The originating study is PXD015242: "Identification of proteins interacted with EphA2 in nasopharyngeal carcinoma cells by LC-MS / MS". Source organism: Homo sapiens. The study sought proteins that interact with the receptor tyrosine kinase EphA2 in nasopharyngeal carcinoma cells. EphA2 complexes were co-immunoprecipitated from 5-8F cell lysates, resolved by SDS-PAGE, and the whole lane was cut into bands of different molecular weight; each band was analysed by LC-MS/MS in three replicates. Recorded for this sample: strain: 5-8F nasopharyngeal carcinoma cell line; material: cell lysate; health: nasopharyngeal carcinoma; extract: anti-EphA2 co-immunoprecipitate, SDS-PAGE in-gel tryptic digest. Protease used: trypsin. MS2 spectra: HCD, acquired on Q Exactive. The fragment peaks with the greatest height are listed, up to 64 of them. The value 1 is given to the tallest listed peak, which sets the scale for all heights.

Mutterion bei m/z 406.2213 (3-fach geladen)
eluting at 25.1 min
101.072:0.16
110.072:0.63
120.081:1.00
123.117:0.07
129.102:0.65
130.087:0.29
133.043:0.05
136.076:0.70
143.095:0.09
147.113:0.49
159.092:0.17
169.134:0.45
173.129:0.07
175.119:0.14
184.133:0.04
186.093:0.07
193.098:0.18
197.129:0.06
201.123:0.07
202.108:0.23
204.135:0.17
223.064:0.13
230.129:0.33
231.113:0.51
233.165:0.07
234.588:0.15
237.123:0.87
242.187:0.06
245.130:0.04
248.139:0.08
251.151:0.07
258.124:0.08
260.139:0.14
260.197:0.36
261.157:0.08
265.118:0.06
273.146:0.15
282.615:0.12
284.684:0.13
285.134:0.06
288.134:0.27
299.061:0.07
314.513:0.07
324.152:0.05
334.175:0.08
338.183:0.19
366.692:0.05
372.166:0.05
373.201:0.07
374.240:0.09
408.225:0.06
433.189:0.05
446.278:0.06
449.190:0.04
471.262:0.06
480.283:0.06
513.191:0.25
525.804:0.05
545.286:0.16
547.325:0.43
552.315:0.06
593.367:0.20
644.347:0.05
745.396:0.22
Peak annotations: 147.113: y1, 261.157: y2, 408.225: y3, 545.286: y4, 273.146: y4²⁺, 644.347: y5, 745.396: y6, 373.201: y6²⁺, 471.262: y8²⁺, 314.513: y8³⁺, 129.102: y1-H2O, 130.087: y1-NH3, 258.124: b2-H2O, 101.072: a1, 248.139: a2, 338.183: int TVH, 110.072: H immonium, 120.081: F immonium
Proposed peptide: QFPVTVHFNK
ID confidence: 0.99
Close rivals: -
Elemental formula: C58H85N15O14; Explained intensity: 37%; Bonds covered: 7 of 9; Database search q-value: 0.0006; Organism: Homo sapiens; Neutral mass: 1215.642 Da; Order not shown by the fragments: Q1-F2, P3-V4